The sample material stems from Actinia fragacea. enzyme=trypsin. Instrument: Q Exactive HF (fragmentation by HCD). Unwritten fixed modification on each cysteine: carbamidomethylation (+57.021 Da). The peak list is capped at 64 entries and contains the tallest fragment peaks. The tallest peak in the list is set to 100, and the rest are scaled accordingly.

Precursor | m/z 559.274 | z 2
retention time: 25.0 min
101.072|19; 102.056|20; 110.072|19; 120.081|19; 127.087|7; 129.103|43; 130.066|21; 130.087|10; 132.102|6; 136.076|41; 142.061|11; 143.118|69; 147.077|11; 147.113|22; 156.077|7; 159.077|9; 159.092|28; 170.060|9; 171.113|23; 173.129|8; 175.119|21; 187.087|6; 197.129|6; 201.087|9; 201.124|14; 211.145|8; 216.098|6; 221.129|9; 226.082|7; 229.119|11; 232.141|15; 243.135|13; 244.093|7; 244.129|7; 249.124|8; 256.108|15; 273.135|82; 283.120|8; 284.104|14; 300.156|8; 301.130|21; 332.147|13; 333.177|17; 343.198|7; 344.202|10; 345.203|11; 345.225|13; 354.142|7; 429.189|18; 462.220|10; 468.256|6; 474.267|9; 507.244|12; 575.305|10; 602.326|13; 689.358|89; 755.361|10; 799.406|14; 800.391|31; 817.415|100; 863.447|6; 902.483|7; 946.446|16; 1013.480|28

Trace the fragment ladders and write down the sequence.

At charge 2+, a precursor m/z of 559.274 gives a neutral mass of 1116.533 Da.

y ions, from the C-terminus, starting at water plus a proton (19.018):
y1 175.119: +156.101 = R
y2 232.141: +57.022 = G
y3 345.225: +113.084 = L/I
y4 474.267: +129.042 = E
y5 602.326: +128.059 = Q
y6 689.358: +87.032 = S
y7 817.415: +128.057 = Q
MH+ exceeds the last y ion by 300.13, corresponding to a gap that could be H + Y, or N + W

The b ions, taken from the N-terminus, build up from a proton (1.007):
b2 301.130: +300.123 = a gap that could be H + Y, or N + W
b3 429.189: +128.059 = Q

Result: [gap 300.123]QSQELGR, incomplete where a mass is shown. L is written for L/I.

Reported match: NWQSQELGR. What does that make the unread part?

NW accounts for the 300.123 gap (calc. 300.122).
The whole peptide comes to 1116.531 Da, against 1116.533 measured.

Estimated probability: 99%
Identified fragments: imm(Q) = 101.072, imm(E) = 102.056, int. LG-28 = 143.118, imm(W) = 159.092, int. LG = 171.113, y1 = 175.119, int. QS = 216.098, y2 = 232.141, int. EL = 243.135, a2 = 273.135, b2-18 = 283.120, b2-17 = 284.104, int. ELG = 300.156, b2 = 301.130, y3 = 345.225, b3 = 429.189, y4 = 474.267, y5 = 602.326, y6 = 689.358, y7-18 = 799.406, y7-17 = 800.391, y7 = 817.415